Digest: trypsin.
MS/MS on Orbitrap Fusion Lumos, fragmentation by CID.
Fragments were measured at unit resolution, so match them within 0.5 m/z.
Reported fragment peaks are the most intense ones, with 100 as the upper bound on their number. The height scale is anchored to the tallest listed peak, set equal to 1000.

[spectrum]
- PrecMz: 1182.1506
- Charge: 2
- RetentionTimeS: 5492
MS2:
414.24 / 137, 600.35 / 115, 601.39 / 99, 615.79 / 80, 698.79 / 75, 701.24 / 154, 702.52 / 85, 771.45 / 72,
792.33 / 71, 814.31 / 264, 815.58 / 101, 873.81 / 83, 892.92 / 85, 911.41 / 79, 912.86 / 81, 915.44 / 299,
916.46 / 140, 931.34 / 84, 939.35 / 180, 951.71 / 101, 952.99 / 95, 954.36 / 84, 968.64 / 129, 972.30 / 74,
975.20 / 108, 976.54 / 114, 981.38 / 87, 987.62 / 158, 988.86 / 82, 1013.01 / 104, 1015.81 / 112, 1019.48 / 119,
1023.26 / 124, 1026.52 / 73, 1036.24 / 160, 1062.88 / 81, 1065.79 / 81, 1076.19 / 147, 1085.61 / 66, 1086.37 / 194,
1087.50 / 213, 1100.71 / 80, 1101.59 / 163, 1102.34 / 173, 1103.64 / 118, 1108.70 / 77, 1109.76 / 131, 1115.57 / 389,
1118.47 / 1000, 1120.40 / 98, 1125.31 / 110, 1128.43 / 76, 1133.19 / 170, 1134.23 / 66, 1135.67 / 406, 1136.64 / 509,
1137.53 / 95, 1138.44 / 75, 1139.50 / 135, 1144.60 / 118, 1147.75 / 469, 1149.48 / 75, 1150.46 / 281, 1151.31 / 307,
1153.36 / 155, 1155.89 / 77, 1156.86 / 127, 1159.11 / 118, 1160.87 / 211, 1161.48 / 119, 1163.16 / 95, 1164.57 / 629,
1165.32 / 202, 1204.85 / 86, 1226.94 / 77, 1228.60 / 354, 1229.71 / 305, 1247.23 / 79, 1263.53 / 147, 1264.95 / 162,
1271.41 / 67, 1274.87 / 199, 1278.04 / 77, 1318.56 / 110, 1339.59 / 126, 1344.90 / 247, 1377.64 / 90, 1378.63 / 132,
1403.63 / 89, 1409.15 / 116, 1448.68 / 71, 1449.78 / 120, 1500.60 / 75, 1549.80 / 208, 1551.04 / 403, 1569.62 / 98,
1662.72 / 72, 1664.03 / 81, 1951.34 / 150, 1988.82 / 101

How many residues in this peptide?
18 residues long.

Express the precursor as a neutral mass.
It comes to 2362.287 Da, via (m/z − 1.00728) × 2.

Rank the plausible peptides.
1. (tmt)-LAWTLTANQPSSQATTSK(tmt)	0.99

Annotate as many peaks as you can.
| m/z | ion |
|---|---|
| 414.24 | b2 |
| 600.35 | b3 |
| 701.24 | b4 |
| 814.31 | b5 |
| 915.44 | b6 |
| 916.46 | b6 13C |
| 968.64 | b7-H2O |
| 1100.71 | b8 |
| 1118.47 | y9-NH3 |
| 1135.67 | y9 |
| 1228.60 | b9 |
| 1229.71 | b9 13C |
| 1263.53 | y10 |
| 1377.64 | y11 |
| 1448.68 | y12 |
| 1549.80 | y13 |
| 1662.72 | y14 |